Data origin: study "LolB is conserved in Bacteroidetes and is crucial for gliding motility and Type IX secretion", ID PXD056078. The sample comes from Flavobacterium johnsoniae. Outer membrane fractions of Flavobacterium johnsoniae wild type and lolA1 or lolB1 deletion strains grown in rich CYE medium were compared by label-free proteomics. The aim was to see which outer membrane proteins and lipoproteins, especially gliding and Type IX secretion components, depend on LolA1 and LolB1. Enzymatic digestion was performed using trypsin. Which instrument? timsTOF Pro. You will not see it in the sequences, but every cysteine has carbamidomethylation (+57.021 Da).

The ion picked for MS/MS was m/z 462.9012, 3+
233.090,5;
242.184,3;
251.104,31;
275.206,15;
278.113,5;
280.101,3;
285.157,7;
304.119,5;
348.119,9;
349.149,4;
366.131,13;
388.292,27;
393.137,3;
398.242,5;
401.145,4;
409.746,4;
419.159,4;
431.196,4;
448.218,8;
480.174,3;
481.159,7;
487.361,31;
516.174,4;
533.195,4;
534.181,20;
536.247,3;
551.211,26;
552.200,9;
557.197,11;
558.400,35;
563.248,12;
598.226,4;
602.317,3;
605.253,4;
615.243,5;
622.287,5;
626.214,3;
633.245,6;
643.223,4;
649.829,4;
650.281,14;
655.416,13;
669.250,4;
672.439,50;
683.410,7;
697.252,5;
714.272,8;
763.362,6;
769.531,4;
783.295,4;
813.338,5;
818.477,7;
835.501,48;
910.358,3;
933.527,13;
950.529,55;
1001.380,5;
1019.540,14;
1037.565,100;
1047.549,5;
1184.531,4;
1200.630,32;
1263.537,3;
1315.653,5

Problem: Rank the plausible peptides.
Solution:
#1 ADYSDYNAVIKK (confidence 99%)

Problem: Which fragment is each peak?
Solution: 233.090 is YS-H2O internal, 242.184 is IK internal, 251.104 is YS internal, 275.206 is y2, 278.113 is YN internal, 285.157 is NAV internal, 348.119 is DYS-H2O internal, 349.149 is YNA internal, 366.131 is DYS internal, 388.292 is y3, 398.242 is NAVI internal, 409.746 is y7-NH3²⁺, 419.159 is b4-H2O, 448.218 is YNAV internal, 480.174 is SDYN internal, 481.159 is DYSD internal, 487.361 is y4, 534.181 is b5-H2O, 552.200 is b5, 558.400 is y5, 655.416 is y6-NH3, 672.439 is y6, 697.252 is b6-H2O, 818.477 is y7-NH3, 835.501 is y7, 950.529 is y8, 1019.540 is y9-H2O, 1037.565 is y9, 1200.630 is y10, 1315.653 is y11

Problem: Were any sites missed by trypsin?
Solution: Yes, 1; the enzyme did not cut after K11.